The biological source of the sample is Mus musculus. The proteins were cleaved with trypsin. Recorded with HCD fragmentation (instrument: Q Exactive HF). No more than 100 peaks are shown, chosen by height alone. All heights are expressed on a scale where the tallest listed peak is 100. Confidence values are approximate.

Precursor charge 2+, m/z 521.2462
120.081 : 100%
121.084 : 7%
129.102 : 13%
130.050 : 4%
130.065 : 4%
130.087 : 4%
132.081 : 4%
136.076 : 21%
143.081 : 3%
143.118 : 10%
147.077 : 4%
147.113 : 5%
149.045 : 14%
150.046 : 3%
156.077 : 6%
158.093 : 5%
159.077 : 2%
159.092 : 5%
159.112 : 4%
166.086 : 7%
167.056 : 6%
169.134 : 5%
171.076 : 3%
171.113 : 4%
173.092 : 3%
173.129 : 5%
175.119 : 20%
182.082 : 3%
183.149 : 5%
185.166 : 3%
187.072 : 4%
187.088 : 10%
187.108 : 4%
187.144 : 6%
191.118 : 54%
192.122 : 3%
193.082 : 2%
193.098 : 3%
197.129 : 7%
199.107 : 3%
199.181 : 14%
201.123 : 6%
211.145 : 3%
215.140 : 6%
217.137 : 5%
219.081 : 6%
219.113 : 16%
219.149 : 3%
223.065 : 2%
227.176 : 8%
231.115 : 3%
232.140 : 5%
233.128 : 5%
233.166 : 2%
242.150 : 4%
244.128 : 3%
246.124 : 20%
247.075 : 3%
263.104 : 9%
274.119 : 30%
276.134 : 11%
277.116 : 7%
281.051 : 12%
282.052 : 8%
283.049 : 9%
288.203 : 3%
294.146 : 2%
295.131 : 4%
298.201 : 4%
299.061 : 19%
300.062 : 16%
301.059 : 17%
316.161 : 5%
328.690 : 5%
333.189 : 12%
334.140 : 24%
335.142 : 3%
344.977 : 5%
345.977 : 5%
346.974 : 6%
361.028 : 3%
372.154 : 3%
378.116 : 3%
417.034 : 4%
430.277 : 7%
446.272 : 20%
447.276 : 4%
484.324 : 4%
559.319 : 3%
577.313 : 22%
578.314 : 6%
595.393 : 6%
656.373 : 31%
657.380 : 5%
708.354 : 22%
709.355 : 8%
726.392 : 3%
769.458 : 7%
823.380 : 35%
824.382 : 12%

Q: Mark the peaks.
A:
y1 +R	175.119
y2 +G	232.140
y3 +T	333.189
y4 +L	446.272
y5 +M	577.313
y6 +M	708.354
y7 +D	823.380
b2 +AF	219.113
b3 +D	334.140
y1-NH3	158.093
y3-NH3	316.161
a2	191.118
int(DMM)	378.116
immonium F	120.081
immonium F 13C	121.084
a2 13C	192.122
b3 13C	335.142
y4 13C	447.276
y5 13C	578.314
y6 13C	709.355
y7 13C	824.382

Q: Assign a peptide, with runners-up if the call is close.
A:
1. AFDMMLTGR	confident, 99%

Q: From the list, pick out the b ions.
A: b2 and b3.

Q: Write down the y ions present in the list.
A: y1, y2, y3, y4, y5, y6 and y7.

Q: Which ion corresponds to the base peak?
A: m/z 120.081 is immonium F: the immonium ion of phenylalanine.

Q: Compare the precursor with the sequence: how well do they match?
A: The calculated m/z comes out at 521.2464, for an error of -0.5 ppm.